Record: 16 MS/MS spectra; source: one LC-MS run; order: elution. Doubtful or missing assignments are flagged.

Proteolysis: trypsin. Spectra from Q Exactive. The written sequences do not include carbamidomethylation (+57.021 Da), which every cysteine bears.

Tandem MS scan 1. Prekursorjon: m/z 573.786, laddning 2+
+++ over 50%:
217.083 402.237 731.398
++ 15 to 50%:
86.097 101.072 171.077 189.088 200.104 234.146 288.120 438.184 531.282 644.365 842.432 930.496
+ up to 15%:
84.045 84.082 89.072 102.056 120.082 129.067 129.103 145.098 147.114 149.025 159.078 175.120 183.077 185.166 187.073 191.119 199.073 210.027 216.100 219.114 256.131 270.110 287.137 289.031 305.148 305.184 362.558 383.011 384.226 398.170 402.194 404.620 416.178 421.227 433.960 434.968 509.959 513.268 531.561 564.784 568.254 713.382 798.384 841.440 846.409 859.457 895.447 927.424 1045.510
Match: TDAQSLEPASK
Estimated confidence: 99%
Lower-ranked matches: none in contention
Marked peaks:
84.045: imm E-H2O
84.082: imm K-NH3
86.097: imm L/I
101.072: imm Q
102.056: imm E
129.103: y1-H2O
147.114: y1
159.078: AS internal
187.073: DA internal
189.088: a2
199.073: b2-H2O
200.104: AQ internal
216.100: QS internal
217.083: b2
234.146: y2
256.131: PAS internal
270.110: b3-H2O
287.137: AQS internal
288.120: b3
305.184: y3
384.226: y4-H2O
398.170: b4-H2O
402.237: y4
416.178: b4
421.227: y8-H2O^2+
513.268: y5-H2O
531.282: y5
564.784: precursor-H2O^2+
644.365: y6
713.382: y7-H2O
731.398: y7
841.440: y8-H2O
842.432: y8-NH3
859.457: y8
930.496: y9

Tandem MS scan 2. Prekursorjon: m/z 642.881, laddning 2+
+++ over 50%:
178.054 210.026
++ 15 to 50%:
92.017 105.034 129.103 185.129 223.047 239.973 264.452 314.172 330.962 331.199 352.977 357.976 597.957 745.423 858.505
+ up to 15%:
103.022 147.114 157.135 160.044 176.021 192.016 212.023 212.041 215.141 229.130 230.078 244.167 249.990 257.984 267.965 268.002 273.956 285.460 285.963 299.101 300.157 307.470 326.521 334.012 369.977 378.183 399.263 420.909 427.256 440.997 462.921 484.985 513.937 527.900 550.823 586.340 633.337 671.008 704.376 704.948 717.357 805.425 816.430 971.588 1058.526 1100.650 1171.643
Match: IAEILTGGAKPSK
Estimated confidence: 99%
Lower-ranked matches: none in contention
Marked peaks:
129.103: y1-H2O
147.114: y1
157.135: a2
185.129: b2
314.172: b3
331.199: y3
399.263: a4
427.256: b4
550.823: y11^2+
586.340: y12^2+
745.423: y8
858.505: y9
971.588: y10
1100.650: y11
Likely co-fragmented peptide: DNSYTAGVVCAK (2+), giving b2 230.078, y3 378.183, y6 633.337, y7 704.376, y8 805.425

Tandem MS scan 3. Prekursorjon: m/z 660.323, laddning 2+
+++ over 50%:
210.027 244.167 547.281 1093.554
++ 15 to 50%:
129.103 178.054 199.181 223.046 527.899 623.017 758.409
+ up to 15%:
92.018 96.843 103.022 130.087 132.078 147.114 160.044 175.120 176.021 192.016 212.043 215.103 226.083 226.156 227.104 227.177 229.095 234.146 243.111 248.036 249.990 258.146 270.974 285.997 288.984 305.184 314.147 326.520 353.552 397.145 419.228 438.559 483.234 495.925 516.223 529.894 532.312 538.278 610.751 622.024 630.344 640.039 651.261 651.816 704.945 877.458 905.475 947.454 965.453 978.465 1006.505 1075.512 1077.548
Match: AGGGGNFPEINASK as its M+1 isotope
Estimated confidence: 90%
Lower-ranked matches: none in contention
Marked peaks:
129.103: y1-H2O
130.087: y1-NH3
147.114: y1
234.146: y2
243.111: b4
305.184: y3
397.145: b6-NH3
419.228: y4
532.312: y5
758.409: y7
905.475: y8

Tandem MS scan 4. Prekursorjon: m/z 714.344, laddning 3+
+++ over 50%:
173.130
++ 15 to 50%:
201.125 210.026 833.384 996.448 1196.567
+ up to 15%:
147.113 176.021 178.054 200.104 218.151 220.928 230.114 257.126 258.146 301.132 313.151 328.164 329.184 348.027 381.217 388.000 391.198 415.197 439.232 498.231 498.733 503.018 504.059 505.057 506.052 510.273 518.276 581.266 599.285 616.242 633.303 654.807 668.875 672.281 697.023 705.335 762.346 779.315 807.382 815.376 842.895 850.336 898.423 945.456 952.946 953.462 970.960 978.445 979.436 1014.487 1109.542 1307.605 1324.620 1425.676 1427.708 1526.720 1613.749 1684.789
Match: TVGAQASTTQSIYAEDHYAK
Estimated confidence: 99%
Lower-ranked matches: none in contention
Marked peaks:
147.113: y1
173.130: a2
200.104: AQ internal
201.125: b2
218.151: y2
230.114: TQ internal
257.126: GAQ internal
258.146: b3
301.132: HY internal
328.164: GAQA internal
329.184: b4
381.217: y3
439.232: b5-H2O
498.733: y8^2+
510.273: b6-H2O
518.276: y4
633.303: y5
762.346: y6
807.382: y14^2+
815.376: y7-H2O
833.384: y7
842.895: y15^2+
898.423: y16-NH3^2+
970.960: y18^2+
978.445: y8-H2O
996.448: y8
1014.487: b11-H2O
1109.542: y9
1196.567: y10
1307.605: y11-NH3
1324.620: y11
1425.676: y12
1526.720: y13
1613.749: y14
1684.789: y15

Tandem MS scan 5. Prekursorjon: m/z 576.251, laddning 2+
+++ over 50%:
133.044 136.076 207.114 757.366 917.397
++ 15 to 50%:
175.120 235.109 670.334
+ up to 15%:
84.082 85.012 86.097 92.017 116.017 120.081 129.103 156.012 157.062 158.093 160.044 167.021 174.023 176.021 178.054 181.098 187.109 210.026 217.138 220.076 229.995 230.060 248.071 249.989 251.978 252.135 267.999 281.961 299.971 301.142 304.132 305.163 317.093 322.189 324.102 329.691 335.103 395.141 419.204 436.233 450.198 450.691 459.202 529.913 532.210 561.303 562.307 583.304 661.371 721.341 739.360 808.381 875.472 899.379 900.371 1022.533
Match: AYCSSFNFR
Estimated confidence: 99%
Lower-ranked matches: none in contention
Marked peaks:
120.081: imm F
133.044: imm C(cam)
136.076: imm Y
158.093: y1-NH3
175.120: y1
207.114: a2
220.076: CS-CO internal
230.060: CS-H2O internal
235.109: b2
248.071: CS internal
305.163: y2-NH3
317.093: CSS-H2O internal
322.189: y2
324.102: YC internal
335.103: CSS internal
395.141: b3
419.204: y3-NH3
436.233: y3
450.198: y7-H2O^2+
450.691: y7-NH3^2+
459.202: y7^2+
583.304: y4
670.334: y5
739.360: y6-H2O
757.366: y6
899.379: y7-H2O
900.371: y7-NH3
917.397: y7

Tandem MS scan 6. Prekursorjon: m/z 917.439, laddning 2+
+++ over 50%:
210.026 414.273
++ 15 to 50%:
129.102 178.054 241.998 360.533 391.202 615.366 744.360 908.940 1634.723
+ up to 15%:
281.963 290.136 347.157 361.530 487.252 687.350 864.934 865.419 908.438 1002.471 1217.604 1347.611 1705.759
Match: KAASEMVDRVGLDDGPSS
Estimated confidence: 90%
Lower-ranked matches: none in contention
Marked peaks:
290.136: y3
347.157: y4
487.252: b5
744.360: b14^2+
908.438: precursor-H2O^2+
908.940: precursor-NH3^2+
1002.471: y10
1347.611: y13
1634.723: y16
1705.759: y17

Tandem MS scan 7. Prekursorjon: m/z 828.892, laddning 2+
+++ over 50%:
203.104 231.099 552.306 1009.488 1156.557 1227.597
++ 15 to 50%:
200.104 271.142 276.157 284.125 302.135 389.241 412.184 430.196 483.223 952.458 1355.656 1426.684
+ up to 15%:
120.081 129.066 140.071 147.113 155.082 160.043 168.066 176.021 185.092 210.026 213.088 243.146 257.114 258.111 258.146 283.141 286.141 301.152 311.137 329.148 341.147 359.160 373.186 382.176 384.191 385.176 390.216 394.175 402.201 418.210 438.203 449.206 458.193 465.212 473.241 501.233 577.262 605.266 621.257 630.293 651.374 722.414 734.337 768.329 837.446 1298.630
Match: TEAGAAFGDDAVYIEK
Estimated confidence: 99%
Lower-ranked matches: none in contention
Marked peaks:
120.081: imm F
129.066: AG internal
147.113: y1
200.104: AGA internal
203.104: a2
213.088: b2-H2O
231.099: b2
258.111: EAG internal
258.146: y2-H2O
271.142: AGAA internal
276.157: y2
284.125: b3-H2O
286.141: DAV internal
302.135: b3
329.148: EAGA internal
341.147: b4-H2O
359.160: b4
389.241: y3
402.201: a5
412.184: b5-H2O
430.196: b5
449.206: DAVY internal
473.241: a6
483.223: b6-H2O
501.233: b6
552.306: y4
630.293: b7-H2O
651.374: y5
722.414: y6
837.446: y7
952.458: y8
1009.488: y9
1156.557: y10
1227.597: y11
1298.630: y12
1355.656: y13
1426.684: y14

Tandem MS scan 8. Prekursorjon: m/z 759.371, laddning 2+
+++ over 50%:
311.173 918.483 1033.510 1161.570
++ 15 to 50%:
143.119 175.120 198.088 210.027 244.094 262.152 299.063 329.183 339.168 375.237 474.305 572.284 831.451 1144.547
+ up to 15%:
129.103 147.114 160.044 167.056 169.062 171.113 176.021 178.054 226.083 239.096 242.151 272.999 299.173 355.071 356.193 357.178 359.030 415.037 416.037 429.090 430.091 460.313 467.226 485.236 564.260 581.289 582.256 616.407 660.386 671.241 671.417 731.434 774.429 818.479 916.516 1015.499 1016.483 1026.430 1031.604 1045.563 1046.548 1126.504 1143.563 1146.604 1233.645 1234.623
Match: EGGIQDSGNWVISR
Estimated confidence: 99%
Lower-ranked matches: none in contention
Marked peaks:
143.119: GI-CO internal
169.062: b2-H2O
171.113: GI internal
175.120: y1
226.083: b3-H2O
242.151: IQ internal
244.094: b3
262.152: y2
299.173: GIQ internal
329.183: a4
339.168: b4-H2O
356.193: GGIQ internal
357.178: b4
375.237: y3
467.226: b5-H2O
474.305: y4
485.236: b5
572.284: y10-H2O^2+
581.289: y10^2+
582.256: b6-H2O
660.386: y5
774.429: y6
831.451: y7
918.483: y8
1015.499: y9-H2O
1016.483: y9-NH3
1026.430: b10-H2O
1033.510: y9
1143.563: y10-H2O
1144.547: y10-NH3
1161.570: y10

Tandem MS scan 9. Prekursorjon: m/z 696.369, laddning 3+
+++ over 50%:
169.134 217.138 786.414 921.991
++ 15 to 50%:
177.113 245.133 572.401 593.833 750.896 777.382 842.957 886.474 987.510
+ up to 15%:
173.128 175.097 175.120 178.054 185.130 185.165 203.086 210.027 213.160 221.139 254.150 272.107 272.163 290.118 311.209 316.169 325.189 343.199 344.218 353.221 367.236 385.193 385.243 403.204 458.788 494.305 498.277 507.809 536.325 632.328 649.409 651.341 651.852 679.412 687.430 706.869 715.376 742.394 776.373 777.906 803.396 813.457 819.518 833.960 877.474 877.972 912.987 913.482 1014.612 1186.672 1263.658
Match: LMASLAAQDGDVIDDKLRR
Estimated confidence: 99%
Lower-ranked matches: none in contention
Marked peaks:
175.120: y1
185.130: LA internal
185.165: VI-CO internal
203.086: MA internal
213.160: VI internal
217.138: a2
245.133: b2
254.150: ASL-H2O internal
272.107: MAS-H2O internal
272.163: ASL internal
290.118: MAS internal
316.169: b3
343.199: ASLA internal
344.218: y5^2+
385.193: b4-H2O
403.204: b4
498.277: b5-H2O
507.809: y8^2+
572.401: y4
593.833: y10^2+
651.341: y11^2+
687.430: y5
706.869: y12-NH3^2+
715.376: y12^2+
750.896: y13^2+
777.906: y14-NH3^2+
786.414: b8
842.957: y15^2+
877.474: y16-H2O^2+
886.474: y16^2+
912.987: y17-H2O^2+
913.482: y17-NH3^2+
921.991: y17^2+
987.510: y18^2+
1014.612: y8

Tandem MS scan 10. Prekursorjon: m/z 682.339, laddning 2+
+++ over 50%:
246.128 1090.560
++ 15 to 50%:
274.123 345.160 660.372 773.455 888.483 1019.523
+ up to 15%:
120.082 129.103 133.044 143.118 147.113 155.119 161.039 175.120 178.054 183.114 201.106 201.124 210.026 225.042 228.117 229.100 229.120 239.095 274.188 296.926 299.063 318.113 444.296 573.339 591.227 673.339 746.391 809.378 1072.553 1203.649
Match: CIAMDISEGLVR
Estimated confidence: 99%
Lower-ranked matches: none in contention
Marked peaks:
133.044: a1
175.120: y1
183.114: IS-H2O internal
201.124: IS internal
229.120: DI internal
246.128: a2
274.123: b2
274.188: y2
318.113: AMD internal
345.160: b3
444.296: y4
573.339: y5
591.227: b5
660.372: y6
673.339: precursor-H2O^2+
773.455: y7
888.483: y8
1019.523: y9
1072.553: y10-H2O
1090.560: y10
1203.649: y11

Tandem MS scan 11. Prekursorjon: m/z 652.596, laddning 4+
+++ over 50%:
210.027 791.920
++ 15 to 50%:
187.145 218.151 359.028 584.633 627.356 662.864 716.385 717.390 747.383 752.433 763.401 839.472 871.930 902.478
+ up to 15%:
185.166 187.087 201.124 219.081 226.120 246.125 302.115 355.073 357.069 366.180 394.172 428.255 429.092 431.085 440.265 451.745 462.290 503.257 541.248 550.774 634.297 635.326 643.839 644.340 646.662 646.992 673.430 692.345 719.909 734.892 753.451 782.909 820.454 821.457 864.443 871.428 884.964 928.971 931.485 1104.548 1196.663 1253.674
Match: LKADPGAVSWGGGSAGGTDHITAGLIAK
Estimated confidence: 90%
Lower-ranked matches: none in contention
Marked peaks:
201.124: y2-NH3
218.151: y2
226.120: PGA internal
366.180: DHI internal
428.255: b4
462.290: y9^2+
627.356: y13^2+
662.864: y14^2+
673.430: y7
734.892: y16^2+
752.433: b8
763.401: y17^2+
782.909: y18-H2O^2+
791.920: y18^2+
821.457: b9-H2O
839.472: b9
884.964: y19^2+
1196.663: y12
1253.674: y13

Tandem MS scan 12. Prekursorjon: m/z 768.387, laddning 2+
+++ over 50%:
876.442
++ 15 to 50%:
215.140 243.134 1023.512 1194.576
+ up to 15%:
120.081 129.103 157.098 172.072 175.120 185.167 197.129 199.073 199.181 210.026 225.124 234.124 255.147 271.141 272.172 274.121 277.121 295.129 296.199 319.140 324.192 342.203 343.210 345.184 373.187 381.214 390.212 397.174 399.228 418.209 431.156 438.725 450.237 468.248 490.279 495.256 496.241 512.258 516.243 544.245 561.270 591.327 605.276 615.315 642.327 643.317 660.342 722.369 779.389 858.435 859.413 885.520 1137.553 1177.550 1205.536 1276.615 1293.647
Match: ELVGNFPGMTFAPR
Estimated confidence: 99%
Lower-ranked matches: none in contention
Marked peaks:
120.081: imm F
129.103: VG-CO internal
157.098: VG internal
172.072: GN internal
175.120: y1
215.140: a2
225.124: b2-H2O
243.134: b2
255.147: y2-NH3
271.141: VGN internal
272.172: y2
319.140: GNF internal
324.192: b3-H2O
342.203: b3
343.210: y3
381.214: b4-H2O
399.228: b4
418.209: VGNF internal
438.725: y8^2+
490.279: y4
495.256: b5-H2O
496.241: b5-NH3
512.258: y9^2+
591.327: y5
605.276: PGMTFA internal
642.327: b6-H2O
643.317: b6-NH3
660.342: b6
722.369: y6
779.389: y7
858.435: y8-H2O
859.413: y8-NH3
876.442: y8
1023.512: y9
1137.553: y10
1177.550: y11-NH3
1194.576: y11
1276.615: y12-NH3
1293.647: y12

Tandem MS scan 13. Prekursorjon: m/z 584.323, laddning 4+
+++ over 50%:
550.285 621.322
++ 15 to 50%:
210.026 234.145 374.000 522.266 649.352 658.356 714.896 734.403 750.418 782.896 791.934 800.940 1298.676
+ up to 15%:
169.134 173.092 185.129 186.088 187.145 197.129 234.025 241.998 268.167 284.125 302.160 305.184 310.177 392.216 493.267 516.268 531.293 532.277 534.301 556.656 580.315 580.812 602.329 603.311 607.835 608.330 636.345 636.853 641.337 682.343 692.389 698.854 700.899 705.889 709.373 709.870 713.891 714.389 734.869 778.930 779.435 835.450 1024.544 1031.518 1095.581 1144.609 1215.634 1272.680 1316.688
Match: GVKPVISDRDFTIATIAGTSASK
Estimated confidence: 99%
Lower-ranked matches: none in contention
Marked peaks:
169.134: PV-CO internal
173.092: AT internal
185.129: IA internal
197.129: PV internal
234.145: y2
268.167: b3-NH3
302.160: y7-H2O^2+
305.184: y3
392.216: y4
493.267: y5
532.277: y6-H2O
534.301: b10^2+
550.285: y6
603.311: y7-H2O
607.835: b11^2+
621.322: y7
649.352: b12-H2O^2+
658.356: b12^2+
705.889: b13-H2O^2+
714.896: b13^2+
734.403: y8
750.418: b14^2+
779.435: b8-NH3
791.934: b15-H2O^2+
800.940: b15^2+
835.450: y9
1298.676: b12-NH3

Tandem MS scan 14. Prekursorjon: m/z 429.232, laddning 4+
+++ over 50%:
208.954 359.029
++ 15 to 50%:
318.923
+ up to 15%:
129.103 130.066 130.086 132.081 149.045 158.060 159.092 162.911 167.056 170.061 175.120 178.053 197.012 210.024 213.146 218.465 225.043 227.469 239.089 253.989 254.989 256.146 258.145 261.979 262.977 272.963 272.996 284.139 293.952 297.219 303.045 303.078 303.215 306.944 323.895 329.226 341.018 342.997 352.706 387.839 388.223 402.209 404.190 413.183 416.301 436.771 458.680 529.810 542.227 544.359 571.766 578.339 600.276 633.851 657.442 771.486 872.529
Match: WDKEPWTNLQLRK
Estimated confidence: 90%
Lower-ranked matches: none in contention
Marked peaks:
129.103: y1-H2O
130.086: y1-NH3
159.092: imm W
303.215: y2
329.226: y5^2+
413.183: b3-NH3
416.301: y3
436.771: y7^2+
529.810: y8^2+
542.227: b4-NH3
544.359: y4
578.339: y9^2+
633.851: y10-H2O^2+
657.442: y5
771.486: y6
872.529: y7

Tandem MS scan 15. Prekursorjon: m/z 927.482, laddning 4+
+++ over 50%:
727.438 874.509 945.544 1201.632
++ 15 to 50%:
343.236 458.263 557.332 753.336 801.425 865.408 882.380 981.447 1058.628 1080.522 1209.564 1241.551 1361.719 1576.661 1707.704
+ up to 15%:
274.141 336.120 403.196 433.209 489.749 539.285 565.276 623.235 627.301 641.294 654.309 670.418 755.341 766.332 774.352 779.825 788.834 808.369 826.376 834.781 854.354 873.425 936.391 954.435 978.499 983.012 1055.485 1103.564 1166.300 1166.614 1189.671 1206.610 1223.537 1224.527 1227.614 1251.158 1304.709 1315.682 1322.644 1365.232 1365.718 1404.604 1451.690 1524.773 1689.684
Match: NPPEDVNVIVEVPVGGQPIKYEMDKEAGTLVVDR
Estimated confidence: 60%
Lower-ranked matches: other (40%)
Marked peaks:
766.332: b7
801.425: y22^3+
865.408: b8
978.499: b9
1103.564: y20^2+
1201.632: y22^2+
1206.610: b11
1251.158: y23^2+
1315.682: y24^2+
1365.232: y25^2+
1365.718: b25-H2O^2+

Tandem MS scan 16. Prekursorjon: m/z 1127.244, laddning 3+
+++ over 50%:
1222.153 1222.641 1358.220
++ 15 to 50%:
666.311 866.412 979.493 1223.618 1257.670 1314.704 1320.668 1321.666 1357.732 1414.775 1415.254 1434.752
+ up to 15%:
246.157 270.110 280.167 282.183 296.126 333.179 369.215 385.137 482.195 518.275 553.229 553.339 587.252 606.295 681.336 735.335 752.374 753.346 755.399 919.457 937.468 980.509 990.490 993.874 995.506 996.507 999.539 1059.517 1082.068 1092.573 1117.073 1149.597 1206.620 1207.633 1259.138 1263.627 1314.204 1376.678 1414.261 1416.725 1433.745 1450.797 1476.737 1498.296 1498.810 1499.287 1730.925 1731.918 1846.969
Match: DGPDPALSLAPIATATAEVIGRPVGFAADCIGEK
Estimated confidence: 90%
Lower-ranked matches: none in contention
Marked peaks:
270.110: b3
282.183: PAL internal
333.179: y3
369.215: PALS internal
385.137: b4
482.195: b5
553.229: b6
553.339: PALSLA internal
606.295: y5
666.311: b7
735.335: b8-H2O
753.346: b8
919.457: b10-H2O
937.468: b10
995.506: y19^2+
1117.073: y22^2+
1222.153: y24^2+
1257.670: y25^2+
1314.204: y26^2+
1314.704: y26^2+ isotope
1357.732: y27^2+
1414.261: y28^2+
1414.775: y28^2+ isotope
1476.737: y14
1498.296: y30^2+